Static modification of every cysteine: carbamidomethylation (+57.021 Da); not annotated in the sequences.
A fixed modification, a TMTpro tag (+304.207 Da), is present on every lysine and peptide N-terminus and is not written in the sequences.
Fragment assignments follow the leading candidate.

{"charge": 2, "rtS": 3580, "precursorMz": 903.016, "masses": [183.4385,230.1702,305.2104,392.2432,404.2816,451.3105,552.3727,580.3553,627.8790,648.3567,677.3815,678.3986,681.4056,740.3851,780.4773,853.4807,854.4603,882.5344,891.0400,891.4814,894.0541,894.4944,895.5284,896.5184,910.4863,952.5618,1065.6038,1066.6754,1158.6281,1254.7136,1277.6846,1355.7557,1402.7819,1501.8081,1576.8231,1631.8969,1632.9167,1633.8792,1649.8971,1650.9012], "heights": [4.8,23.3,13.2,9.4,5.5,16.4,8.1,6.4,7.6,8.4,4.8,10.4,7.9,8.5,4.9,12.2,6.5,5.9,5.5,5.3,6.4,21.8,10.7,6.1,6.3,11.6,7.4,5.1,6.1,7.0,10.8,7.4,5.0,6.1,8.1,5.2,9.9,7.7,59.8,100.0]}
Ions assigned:
305.2104: intact tag
392.2432: b1
451.3105: y1
552.3727: y2
681.4056: y3
740.3851: b4
853.4807: b5
894.4944: p-NH3(2+)
895.5284: y5
910.4863: b6
952.5618: y6
Putative peptide: SSFNLGTIETK
Confidence: 99%
Modified residues: only the fixed ones
Molecular formula: C68[13C]14H135N15[15N]4O25
Intensity explained: 26%
Bonds covered: 7 of 10
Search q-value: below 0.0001
Source protein: Nuclear pore complex protein Nup153 (NUP153, P49790)
Protein's organism: Homo sapiens
Neutral mass: 1804.017 Da
Order taken from the database: S2-N4, T7-I8

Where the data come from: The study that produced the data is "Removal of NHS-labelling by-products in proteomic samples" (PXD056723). The study covers Homo sapiens and Bos taurus. Sample details: strain: Expi293; material: cell line tryptic peptides; treatment: Tris quench. The enzyme used for digestion was trypsin. MS/MS on Orbitrap Ascend, fragmentation by HCD.